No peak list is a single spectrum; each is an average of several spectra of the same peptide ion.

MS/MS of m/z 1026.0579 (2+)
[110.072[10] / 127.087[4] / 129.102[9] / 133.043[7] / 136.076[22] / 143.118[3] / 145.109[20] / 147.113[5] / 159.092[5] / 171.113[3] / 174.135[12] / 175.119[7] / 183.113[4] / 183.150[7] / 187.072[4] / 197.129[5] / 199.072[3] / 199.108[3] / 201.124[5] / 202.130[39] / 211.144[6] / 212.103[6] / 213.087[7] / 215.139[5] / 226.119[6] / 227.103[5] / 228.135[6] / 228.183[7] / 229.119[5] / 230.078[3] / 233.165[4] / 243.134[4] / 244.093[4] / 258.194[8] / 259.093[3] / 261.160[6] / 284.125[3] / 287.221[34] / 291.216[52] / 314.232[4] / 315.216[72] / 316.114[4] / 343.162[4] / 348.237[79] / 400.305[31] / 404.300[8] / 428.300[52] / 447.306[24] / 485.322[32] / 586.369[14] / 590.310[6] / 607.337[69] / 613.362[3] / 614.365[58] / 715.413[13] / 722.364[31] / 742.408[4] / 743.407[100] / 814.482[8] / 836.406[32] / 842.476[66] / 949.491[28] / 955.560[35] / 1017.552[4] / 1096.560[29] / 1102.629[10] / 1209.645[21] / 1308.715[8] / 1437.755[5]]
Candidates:
1) [+144.1021]-GLLGEEVLFLNDC[+57.0215]VGK[+144.1021] (99%)
Bonds covered: 15 of 15
Order not fixed by the main ion series: none
Annotated peaks:
b6	743.407
y2	348.237
b2	315.216
y4	607.337
b7	842.476
b5	614.365
y1	291.216
b3	428.300
b1	202.130
b8	955.560
a2	287.221
y6	836.406
b4	485.322
y5	722.364
a3	400.305
y8	1096.560
y7	949.491
y3	447.306
y9	1209.645
intact tag	145.109
a5	586.369
a6	715.413
a1	174.135
b9	1102.629
y10	1308.715
a7	814.482
Imm-C(cam)	133.043
y4-NH3	590.310
LF internal	261.160
LN internal	228.135
y11	1437.755
EV internal	229.119
EV-CO internal	201.124
parent-NH3 2+	1017.552
LF-CO internal	233.165
GEE internal	316.114
GE internal	187.072
LND internal	343.162
ND internal	230.078
EE internal	259.093
LG internal	171.113
LG-CO internal	143.118

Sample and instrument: Biological source: Plasmodium falciparum. Fragmentation was done with HCD.